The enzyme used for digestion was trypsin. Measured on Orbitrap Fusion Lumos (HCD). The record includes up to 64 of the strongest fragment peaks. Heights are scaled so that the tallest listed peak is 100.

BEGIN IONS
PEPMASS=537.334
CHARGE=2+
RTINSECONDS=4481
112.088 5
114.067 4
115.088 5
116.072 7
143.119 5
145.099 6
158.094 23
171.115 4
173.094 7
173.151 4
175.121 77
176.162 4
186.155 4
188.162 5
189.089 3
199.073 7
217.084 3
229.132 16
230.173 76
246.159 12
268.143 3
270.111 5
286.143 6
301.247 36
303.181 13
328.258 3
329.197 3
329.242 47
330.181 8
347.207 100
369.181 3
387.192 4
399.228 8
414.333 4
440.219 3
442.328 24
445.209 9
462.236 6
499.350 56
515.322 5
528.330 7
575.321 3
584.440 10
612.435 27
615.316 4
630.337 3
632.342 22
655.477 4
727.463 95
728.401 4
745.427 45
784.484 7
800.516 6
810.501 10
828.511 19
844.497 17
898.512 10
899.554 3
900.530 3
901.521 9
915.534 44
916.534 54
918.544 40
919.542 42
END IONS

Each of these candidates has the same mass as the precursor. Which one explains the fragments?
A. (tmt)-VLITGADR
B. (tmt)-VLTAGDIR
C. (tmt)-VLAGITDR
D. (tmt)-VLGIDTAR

Option D.

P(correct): 99%
Fragment annotation: 175.121 [y1] | 246.159 [y2] | 347.207 [y3] | 462.236 [y4] | 575.321 [y5] | 632.342 [y6] | 745.427 [y7] | 329.242 [b1] | 442.328 [b2] | 499.350 [b3] | 612.435 [b4] | 727.463 [b5] | 828.511 [b6] | 899.554 [b7] | 158.094 [y1-NH3] | 229.132 [y2-NH3] | 329.197 [y3-H2O] | 330.181 [y3-NH3] | 445.209 [y4-NH3] | 615.316 [y6-NH3] | 728.401 [y7-NH3] | 810.501 [b6-H2O] | 301.247 [a1] | 414.333 [a2] | 584.440 [a4] | 800.516 [a6] | 528.330 [p-H2O++] | 143.119 [int. LG-CO] | 145.099 [int. TA-CO] | 171.115 [int. LG] | 173.094 [int. TA] | 189.089 [int. DT-CO] | 199.073 [int. DT-H2O] | 217.084 [int. DT] | 286.143 [int. GID] | 387.192 [int. GIDT] | 399.228 [int. LGID] | 112.088 [imm R-NH3] | 230.173 [tag ion]